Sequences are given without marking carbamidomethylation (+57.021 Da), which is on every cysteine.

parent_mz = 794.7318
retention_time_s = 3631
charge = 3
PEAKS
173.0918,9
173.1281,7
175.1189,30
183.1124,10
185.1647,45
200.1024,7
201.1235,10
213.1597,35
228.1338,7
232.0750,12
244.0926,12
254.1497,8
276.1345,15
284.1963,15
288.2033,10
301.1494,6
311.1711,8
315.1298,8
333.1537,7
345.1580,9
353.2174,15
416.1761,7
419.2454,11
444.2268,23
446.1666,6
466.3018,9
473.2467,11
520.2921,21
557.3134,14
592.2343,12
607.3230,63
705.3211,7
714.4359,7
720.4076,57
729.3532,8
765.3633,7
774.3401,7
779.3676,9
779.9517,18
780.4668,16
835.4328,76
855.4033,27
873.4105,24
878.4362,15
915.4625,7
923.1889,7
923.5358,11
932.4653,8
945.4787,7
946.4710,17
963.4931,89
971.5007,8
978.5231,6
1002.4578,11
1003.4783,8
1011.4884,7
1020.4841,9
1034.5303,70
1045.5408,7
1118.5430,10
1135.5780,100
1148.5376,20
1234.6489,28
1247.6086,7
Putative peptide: VIACIGDGSFQVTAQDISTMLR
Certainty: 90%
Next best: VIACIGDGSFQVTAQEVSTMLR [10%]
Modifications: only the fixed ones; Molecular formula: C101H168N28O34S2; Explained intensity: 80%; Measured neutral mass: 2381.174 Da; Residues the ladder does not order: V1-I2, G6-D7, G8-S9
Matched peaks, taking the likeliest candidate:
175.1189: y1
288.2033: y2
419.2454: y3
520.2921: y4
607.3230: y5
720.4076: y6
835.4328: y7
963.4931: y8
1034.5303: y9
1135.5780: y10
1234.6489: y11
213.1597: b2
284.1963: b3
444.2268: b4
557.3134: b5
729.3532: b7
873.4105: b9
1020.4841: b10
1148.5376: b11
1247.6086: b12
945.4787: y8-18
946.4710: y8-17
473.2467: y8-18^2
1118.5430: y10-17
855.4033: b9-18
185.1647: a2
173.0918: int. TA
173.1281: int. VT-28
183.1124: int. VT-18
200.1024: int. AQ
201.1235: int. VT
228.1338: int. QV
232.0750: int. AC
244.0926: int. QD
276.1345: int. FQ
301.1494: int. TAQ
315.1298: int. AQD
345.1580: int. IAC
416.1761: int. TAQD

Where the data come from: The protease here was trypsin. Analysis was carried out on Q Exactive HF.